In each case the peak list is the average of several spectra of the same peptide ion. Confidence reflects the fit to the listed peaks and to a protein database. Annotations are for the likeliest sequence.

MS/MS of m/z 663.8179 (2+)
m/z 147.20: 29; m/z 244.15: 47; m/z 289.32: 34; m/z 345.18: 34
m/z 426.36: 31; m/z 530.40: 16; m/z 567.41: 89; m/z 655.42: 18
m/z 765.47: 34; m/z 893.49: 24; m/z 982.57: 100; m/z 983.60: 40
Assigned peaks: y1 = 147.20; b3 = 244.15; y3 = 289.32; b4 = 345.18; y4 = 426.36; y7-NH3 = 765.47; y8-H2O = 893.49; y9 = 982.57; y9 isotope = 983.60
Best candidate: GDATAEEINHAAK
Match confidence: strong
Theoretical neutral mass: 1325.6212 Da; Residues the ladder does not order: G1-A3, A5-N9

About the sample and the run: The sample originates from Zea mays. Frag. method: HCD. Low-resolution MS/MS; allow 0.5 m/z on fragment masses.